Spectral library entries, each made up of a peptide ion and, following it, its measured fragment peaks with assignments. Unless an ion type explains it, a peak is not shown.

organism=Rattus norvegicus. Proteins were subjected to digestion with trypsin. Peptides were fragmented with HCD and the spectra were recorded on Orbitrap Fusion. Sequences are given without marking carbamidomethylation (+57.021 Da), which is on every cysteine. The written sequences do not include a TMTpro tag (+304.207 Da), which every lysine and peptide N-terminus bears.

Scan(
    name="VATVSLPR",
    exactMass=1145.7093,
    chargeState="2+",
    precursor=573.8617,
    ms2=[(157.108, 7, "y1-H2O"), (158.092, 24, "y1-NH3"), (175.119, 36, "y1"), (255.145, 100, "y2-NH3"), (272.171, 57, "y2"), (305.214, 21, "whole tag"), (359.192, 6, "int ATVS"), (368.229, 8, "y3-NH3"), (376.288, 31, "a1"), (385.255, 16, "y3"), (404.282, 59, "b1"), (472.289, 18, "y4"), (475.320, 32, "b2"), (558.357, 15, "b3-H2O"), (571.356, 9, "y5"), (576.367, 44, "b3"), (647.441, 4, "a4"), (657.425, 15, "b4-H2O"), (672.404, 13, "y6"), (675.435, 23, "b4"), (743.440, 27, "y7"), (744.458, 44, "b5-H2O"), (762.467, 42, "b5"), (857.541, 12, "b6-H2O")]
)
Confidence: confident, 99%

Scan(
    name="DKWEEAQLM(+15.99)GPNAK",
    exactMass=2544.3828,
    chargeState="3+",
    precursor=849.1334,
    ms2=[(305.214, 56, "whole tag"), (420.241, 100, "b1"), (451.320, 99, "y1"), (522.357, 54, "y2"), (584.335, 25, "b4++"), (619.373, 7, "y3-NH3"), (636.399, 15, "y3"), (648.857, 20, "b5++"), (684.375, 13, "b6++"), (689.868, 6, "y10++"), (733.453, 39, "y4"), (748.405, 52, "b7++"), (790.474, 58, "y5"), (804.947, 16, "b8++"), (873.511, 28, "y6-CH4SO"), (937.509, 9, "y6"), (1167.660, 12, "b4"), (1495.804, 9, "b7")]
)
Confidence: confident, 99%

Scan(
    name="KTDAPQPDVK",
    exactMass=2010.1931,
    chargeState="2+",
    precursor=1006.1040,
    ms2=[(226.119, 8, "int PQ"), (305.214, 25, "whole tag"), (451.319, 81, "y1"), (550.388, 85, "y2"), (665.415, 5, "y3"), (709.520, 10, "a1"), (731.411, 6, "b8++"), (737.516, 44, "b1"), (744.456, 6, "y4-H2O"), (762.468, 94, "y4"), (810.568, 4, "a2"), (838.565, 9, "b2"), (873.499, 6, "y5-NH3"), (935.578, 4, "b3-H2O"), (953.590, 100, "b3"), (987.580, 23, "y6"), (996.633, 6, "a4"), (1024.627, 36, "b4"), (1058.617, 22, "y7"), (1121.681, 4, "b5"), (1221.741, 8, "a6"), (1249.739, 20, "b6"), (1274.687, 4, "y9"), (1461.819, 16, "b8"), (1560.880, 5, "b9")]
)
Confidence: confident, 99%

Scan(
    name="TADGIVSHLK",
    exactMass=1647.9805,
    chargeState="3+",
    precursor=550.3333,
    ms2=[(187.108, 3, "int VS"), (197.103, 10, "int SH-CO"), (207.088, 7, "int SH-H2O"), (223.155, 17, "int HL-CO"), (225.098, 24, "int SH"), (251.150, 15, "int HL"), (305.214, 14, "whole tag"), (306.156, 4, "int VSH-H2O"), (320.172, 3, "int SHL-H2O"), (324.166, 5, "int VSH"), (338.182, 6, "int SHL"), (351.234, 17, "y3++"), (378.268, 2, "a1"), (394.752, 3, "y4++"), (406.263, 14, "b1"), (451.319, 100, "y1"), (459.289, 3, "b2-H2O"), (477.299, 10, "b2"), (564.404, 71, "y2"), (592.326, 40, "b3"), (649.347, 90, "b4"), (701.463, 17, "y3"), (734.436, 32, "a5"), (744.424, 3, "b5-H2O"), (762.431, 60, "b5"), (788.495, 12, "y4"), (833.509, 2, "a6"), (861.499, 18, "b6"), (887.562, 5, "y5"), (930.521, 15, "b7-H2O"), (948.531, 11, "b7")]
)
Confidence: confident, 99%

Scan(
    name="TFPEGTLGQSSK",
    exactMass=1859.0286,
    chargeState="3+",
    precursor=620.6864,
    ms2=[(120.081, 15, "F immonium"), (147.077, 3, "int SS-CO"), (175.072, 3, "int SS"), (186.088, 12, "int GQ"), (199.108, 8, "int PE-CO"), (227.103, 20, "int PE"), (273.120, 4, "int GQS"), (305.215, 29, "whole tag"), (368.221, 4, "y4-H2O++"), (406.263, 41, "b1"), (451.321, 48, "y1"), (525.335, 14, "a2"), (535.321, 8, "b2-H2O"), (538.353, 39, "y2"), (553.332, 100, "b2"), (597.322, 8, "y9-NH3++"), (625.385, 40, "y3"), (736.417, 3, "y4-NH3"), (779.429, 21, "b4"), (810.466, 15, "y5"), (836.448, 22, "b5"), (909.501, 9, "a6"), (919.486, 16, "b6-H2O"), (937.498, 15, "b6")]
)
Confidence: confident, 99%